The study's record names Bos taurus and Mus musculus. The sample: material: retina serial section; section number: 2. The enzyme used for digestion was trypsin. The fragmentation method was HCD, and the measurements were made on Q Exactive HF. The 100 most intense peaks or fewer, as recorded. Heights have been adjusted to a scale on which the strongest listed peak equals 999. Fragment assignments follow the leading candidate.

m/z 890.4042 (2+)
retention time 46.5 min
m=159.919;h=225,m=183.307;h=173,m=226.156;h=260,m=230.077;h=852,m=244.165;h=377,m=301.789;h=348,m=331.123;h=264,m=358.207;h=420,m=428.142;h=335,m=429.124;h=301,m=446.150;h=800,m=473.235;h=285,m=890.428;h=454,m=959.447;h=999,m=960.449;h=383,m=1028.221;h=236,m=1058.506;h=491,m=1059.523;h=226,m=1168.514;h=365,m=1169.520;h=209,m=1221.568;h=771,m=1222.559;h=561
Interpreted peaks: 244.165 is y2 +PK | 358.207 is y3 +N | 473.235 is y4 +D | 959.447 is y9 | 1058.506 is y10 +V | 1221.568 is y11 +Y | 230.077 is b2 +DN | 331.123 is b3 +T | 446.150 is b4 +D | 226.156 is y2-H2O | 428.142 is b4-H2O | 429.124 is b4-NH3 | 960.449 is y9 13C
Best hit: DNTDIYVGDQSVDNPK
Posterior probability: 99%
PTMs: none
Calculated mass: 1778.7959 Da
Explained intensity: 70%
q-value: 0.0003
Source protein: Protein crumbs homolog 1 (Crb1, Q8VHS2)
Protein's organism: Mus musculus